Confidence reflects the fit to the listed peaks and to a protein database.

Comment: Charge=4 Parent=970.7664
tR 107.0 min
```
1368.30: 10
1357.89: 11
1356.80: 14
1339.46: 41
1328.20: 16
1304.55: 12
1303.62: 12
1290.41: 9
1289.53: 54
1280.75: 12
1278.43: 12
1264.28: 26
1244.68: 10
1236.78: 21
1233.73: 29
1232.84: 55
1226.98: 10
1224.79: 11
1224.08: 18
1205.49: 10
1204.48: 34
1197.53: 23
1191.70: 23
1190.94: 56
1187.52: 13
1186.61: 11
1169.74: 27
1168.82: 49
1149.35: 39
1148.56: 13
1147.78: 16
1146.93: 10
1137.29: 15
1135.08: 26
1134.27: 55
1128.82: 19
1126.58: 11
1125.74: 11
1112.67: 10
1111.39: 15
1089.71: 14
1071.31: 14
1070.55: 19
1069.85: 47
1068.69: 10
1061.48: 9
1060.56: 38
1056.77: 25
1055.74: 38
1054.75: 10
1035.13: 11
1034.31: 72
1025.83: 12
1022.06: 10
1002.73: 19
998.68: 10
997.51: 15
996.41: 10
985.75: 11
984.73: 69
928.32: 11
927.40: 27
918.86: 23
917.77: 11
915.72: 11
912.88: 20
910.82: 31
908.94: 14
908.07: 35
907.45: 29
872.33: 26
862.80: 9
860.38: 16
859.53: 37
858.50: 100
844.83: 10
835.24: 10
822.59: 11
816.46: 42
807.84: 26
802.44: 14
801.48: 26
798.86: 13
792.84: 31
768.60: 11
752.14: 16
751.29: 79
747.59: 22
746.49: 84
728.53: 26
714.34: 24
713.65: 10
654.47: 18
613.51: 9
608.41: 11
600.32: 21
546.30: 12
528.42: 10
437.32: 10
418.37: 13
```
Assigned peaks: y3 = 437.32; y4 = 600.32; y5 = 714.34; y6 = 801.48; y7 = 858.50; y9 = 1060.56; y11 = 1204.48; y12 = 1303.62; y18 2+ = 984.73; y19 2+ = 1034.31; y20 2+ = 1069.85; y21 2+ = 1134.27; y22 2+ = 1190.94; y23 2+ = 1264.28; y24 2+ = 1328.20; y25 2+ = 1356.80; b1 = 418.37; b4 = 746.49; b7 = 1055.74; b8 = 1168.82; b16 2+ = 1025.83; b17 2+ = 1089.71; b18 2+ = 1146.93; b20 2+ = 1232.84; b21 2+ = 1289.53; y11-H2O = 1186.61; b4-H2O = 728.53; b2-H2O or b7 2+ = 528.42; b4 isotope = 747.59; y6 isotope = 802.44; y7 isotope = 859.53; b7 isotope = 1056.77; y9 isotope = 1061.48; b8 isotope = 1169.74; y11 isotope = 1205.49; y12 isotope = 1304.55
Possible identities:
1. [iTRAQ8plex]-IQSIPLVIGQFLEAVDQNTAIVGSTTGSNYYVR, carrying a sodium ion in place of a proton (+21.982 Da) at an undetermined site (90%)
Protein: 26S proteasome regulatory subunit 6B (Psmc4, Q63570)

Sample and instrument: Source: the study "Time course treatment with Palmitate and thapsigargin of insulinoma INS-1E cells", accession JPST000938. This one is from Rattus rattus. Sample conditions: material: INS-1E insulinoma cells; strain: INS-1E. The digestion used trypsin. Which instrument and fragmentation? LTQ Orbitrap Velos and CID. Low-resolution MS/MS; allow 0.5 m/z on fragment masses.